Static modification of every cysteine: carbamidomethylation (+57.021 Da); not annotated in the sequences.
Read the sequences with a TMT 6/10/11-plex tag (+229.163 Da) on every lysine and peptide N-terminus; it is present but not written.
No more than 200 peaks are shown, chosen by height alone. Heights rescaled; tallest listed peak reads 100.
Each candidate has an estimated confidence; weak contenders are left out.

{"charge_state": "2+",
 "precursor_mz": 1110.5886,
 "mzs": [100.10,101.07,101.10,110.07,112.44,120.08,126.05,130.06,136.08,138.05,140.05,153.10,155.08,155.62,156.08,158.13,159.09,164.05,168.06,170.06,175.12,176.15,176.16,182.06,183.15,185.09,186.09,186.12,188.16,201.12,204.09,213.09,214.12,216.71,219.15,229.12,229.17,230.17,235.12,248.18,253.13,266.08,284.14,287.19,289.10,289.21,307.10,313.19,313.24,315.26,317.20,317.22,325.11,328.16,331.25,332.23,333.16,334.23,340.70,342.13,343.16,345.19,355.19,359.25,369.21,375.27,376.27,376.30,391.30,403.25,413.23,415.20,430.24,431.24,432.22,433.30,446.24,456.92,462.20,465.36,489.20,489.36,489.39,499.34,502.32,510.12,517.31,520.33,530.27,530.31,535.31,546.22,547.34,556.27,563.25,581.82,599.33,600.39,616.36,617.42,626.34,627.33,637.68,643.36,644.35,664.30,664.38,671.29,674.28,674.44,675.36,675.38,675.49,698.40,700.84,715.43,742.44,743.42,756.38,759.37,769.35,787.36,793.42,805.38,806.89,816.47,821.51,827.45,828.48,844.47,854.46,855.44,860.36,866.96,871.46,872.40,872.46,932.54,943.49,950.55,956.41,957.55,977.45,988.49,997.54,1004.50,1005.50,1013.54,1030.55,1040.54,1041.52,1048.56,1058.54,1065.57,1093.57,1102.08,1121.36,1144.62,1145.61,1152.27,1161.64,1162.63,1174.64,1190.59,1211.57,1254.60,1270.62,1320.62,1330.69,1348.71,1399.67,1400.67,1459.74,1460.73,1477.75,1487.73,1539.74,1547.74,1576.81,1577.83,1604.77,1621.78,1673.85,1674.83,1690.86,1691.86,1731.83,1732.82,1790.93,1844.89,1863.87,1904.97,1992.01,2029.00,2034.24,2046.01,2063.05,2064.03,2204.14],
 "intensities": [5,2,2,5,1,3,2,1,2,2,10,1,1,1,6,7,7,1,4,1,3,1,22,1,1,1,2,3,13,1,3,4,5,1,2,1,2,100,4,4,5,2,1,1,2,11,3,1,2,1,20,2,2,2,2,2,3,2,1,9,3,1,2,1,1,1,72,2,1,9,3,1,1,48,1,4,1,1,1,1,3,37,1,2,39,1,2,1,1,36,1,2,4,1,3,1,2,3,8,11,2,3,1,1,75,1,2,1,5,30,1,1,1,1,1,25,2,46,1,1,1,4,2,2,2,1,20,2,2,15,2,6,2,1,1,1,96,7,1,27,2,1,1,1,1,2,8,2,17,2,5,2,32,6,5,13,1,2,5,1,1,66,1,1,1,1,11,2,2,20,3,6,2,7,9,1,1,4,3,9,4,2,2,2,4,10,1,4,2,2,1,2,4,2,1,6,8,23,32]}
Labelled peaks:
- 376.27: y1
- 489.36: y2
- 617.42: y3
- 674.44: y4
- 821.51: y5
- 950.55: y6
- 1065.57: y7
- 1162.63: y8
- 581.82: y8^2+
- 1348.71: y9
- 1477.75: y10
- 1576.81: y11
- 1690.86: y12
- 317.20: b1
- 431.24: b2
- 530.31: b3
- 644.35: b4
- 743.42: b5
- 872.46: b6
- 1058.54: b7
- 1270.62: b9
- 1399.67: b10
- 1844.89: b14
- 359.25: y1-NH3
- 600.39: y3-NH3
- 932.54: y6-H2O
- 1144.62: y8-H2O
- 1145.61: y8-NH3
- 1330.69: y9-H2O
- 1459.74: y10-H2O
- 413.23: b2-H2O
- 626.34: b4-H2O
- 627.33: b4-NH3
- 854.46: b6-H2O
- 855.44: b6-NH3
- 1040.54: b7-H2O
- 1041.52: b7-NH3
- 289.21: a1
- 403.25: a2
- 502.32: a3
- 616.36: a4
- 715.43: a5
- 844.47: a6
- 1030.55: a7
- 1102.08: parent-NH3^2+
- 185.09: internal-PD-CO
- 186.09: internal-GQ
- 186.12: internal-NV-CO
- 201.12: internal-VE-CO
- 213.09: internal-PD
- 214.12: internal-NV
- 229.12: internal-VE
- 284.14: internal-WP
- 313.19: internal-VNV
- 328.16: internal-NVN
- 333.16: internal-FGQ
- 342.13: internal-PDE
- 343.16: internal-NVE
- 415.20: internal-VEW
- 446.24: internal-FGQL
- 489.20: internal-PDEF
- 546.22: internal-PDEFG
- 674.28: internal-PDEFGQ
- 101.07: imm Q
- 120.08: imm F
- 159.09: imm W
- 230.17: tag ion
Assignment: SNVNVEWPDEFGQLK
Estimated probability: 0.99
Mods: only the fixed ones
Elemental formula: C95[13C]8H156N22[15N]2O30
Theoretical neutral mass: 2219.1628 Da
Precursor mass error: -0.1 ppm
Backbone bonds with an ion: 14 of 14
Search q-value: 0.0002
Neutral mass: 2219.163 Da
Order taken from the database: none

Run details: Sample source (organism): Nematostella vectensis. Sample conditions: material: decellularized mesoglea (extracellular matrix). Enzymatic digestion was performed using trypsin. The measurements were made on Q Exactive.